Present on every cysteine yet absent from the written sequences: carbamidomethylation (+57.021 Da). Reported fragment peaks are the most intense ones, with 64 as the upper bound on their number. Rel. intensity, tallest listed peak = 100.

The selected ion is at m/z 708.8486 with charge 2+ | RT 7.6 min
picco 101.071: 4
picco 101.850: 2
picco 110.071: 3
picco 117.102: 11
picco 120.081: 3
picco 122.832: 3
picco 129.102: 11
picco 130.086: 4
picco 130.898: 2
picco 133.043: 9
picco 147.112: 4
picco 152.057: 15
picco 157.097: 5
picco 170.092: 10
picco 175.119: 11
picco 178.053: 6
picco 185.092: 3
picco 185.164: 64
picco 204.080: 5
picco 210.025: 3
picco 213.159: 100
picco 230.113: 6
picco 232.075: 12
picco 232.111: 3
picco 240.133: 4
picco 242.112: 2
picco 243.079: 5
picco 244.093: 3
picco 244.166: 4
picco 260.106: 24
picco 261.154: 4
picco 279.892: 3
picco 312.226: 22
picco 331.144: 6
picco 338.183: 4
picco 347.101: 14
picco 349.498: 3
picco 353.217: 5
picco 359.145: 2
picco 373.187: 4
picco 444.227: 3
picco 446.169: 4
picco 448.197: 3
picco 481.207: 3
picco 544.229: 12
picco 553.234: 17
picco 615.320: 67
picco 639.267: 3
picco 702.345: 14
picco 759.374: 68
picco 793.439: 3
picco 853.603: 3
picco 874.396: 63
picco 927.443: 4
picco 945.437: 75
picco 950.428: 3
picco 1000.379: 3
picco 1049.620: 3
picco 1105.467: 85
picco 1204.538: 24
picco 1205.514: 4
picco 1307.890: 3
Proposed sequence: VLVCADGSPSNAAR, confident
Modified residues: only the fixed ones; Monoisotopic mass: 1415.6827 Da; Precursor mass error: -0.0 ppm; Intensity explained: 82%; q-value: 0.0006; Protein match: Conditioned medium factor receptor 1 (cmfB, Q9U641); Position in protein: 243-256; Precursor neutral mass: 1415.683 Da; Residues whose order the peaks leave open: V1-L2, P9-A13
Labelled peaks:
picco 101.071: 4 "unknown"
picco 101.850: 2 "unknown"
picco 110.071: 3 "unknown"
picco 117.102: 11 "unknown"
picco 120.081: 3 "unknown"
picco 122.832: 3 "unknown"
picco 129.102: 11 "unknown"
picco 130.086: 4 "unknown"
picco 130.898: 2 "unknown"
picco 133.043: 9 "imm. C(cam)"
picco 147.112: 4 "unknown"
picco 152.057: 15 "unknown"
picco 157.097: 5 "internal SP-CO"
picco 170.092: 10 "unknown"
picco 175.119: 11 "y(1)+"
picco 178.053: 6 "unknown"
picco 185.092: 3 "internal SP"
picco 185.164: 64 "a(2)+"
picco 204.080: 5 "internal CA-CO"
picco 210.025: 3 "unknown"
picco 213.159: 100 "b(2)+"
picco 230.113: 6 "unknown"
picco 232.075: 12 "internal CA"
picco 232.111: 3 "internal VC-CO"
picco 240.133: 4 "unknown"
picco 242.112: 2 "internal GSP"
picco 243.079: 5 "unknown"
picco 244.093: 3 "internal ADG"
picco 244.166: 4 "unknown"
picco 260.106: 24 "internal VC"
picco 261.154: 4 "unknown"
picco 279.892: 3 "unknown"
picco 312.226: 22 "b(3)+"
picco 331.144: 6 "internal VCA"
picco 338.183: 4 "unknown"
picco 347.101: 14 "internal CAD"
picco 349.498: 3 "unknown"
picco 353.217: 5 "unknown"
picco 359.145: 2 "unknown"
picco 373.187: 4 "internal LVC"
picco 444.227: 3 "internal LVCA"
picco 446.169: 4 "internal VCAD"
picco 448.197: 3 "unknown"
picco 481.207: 3 "unknown"
picco 544.229: 12 "y(11)-H2O++"
picco 553.234: 17 "y(11)++"
picco 615.320: 67 "y(6)+"
picco 639.267: 3 "unknown"
picco 702.345: 14 "y(7)+"
picco 759.374: 68 "y(8)+"
picco 793.439: 3 "unknown"
picco 853.603: 3 "unknown"
picco 874.396: 63 "y(9)+"
picco 927.443: 4 "unknown"
picco 945.437: 75 "y(10)+"
picco 950.428: 3 "unknown"
picco 1000.379: 3 "unknown"
picco 1049.620: 3 "unknown"
picco 1105.467: 85 "y(11)+"
picco 1204.538: 24 "y(12)+"
picco 1205.514: 4 "unknown"
picco 1307.890: 3 "unknown"

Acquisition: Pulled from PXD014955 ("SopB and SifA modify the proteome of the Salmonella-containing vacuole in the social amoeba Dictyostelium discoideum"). The study's record names Dictyostelium discoideum and Salmonella enterica subsp. enterica serovar Typhimurium str. 14028S. Recorded for this sample: fraction: gel slice 2. Digestion enzyme: trypsin. MS instrument: Q Exactive | fragmentation: HCD.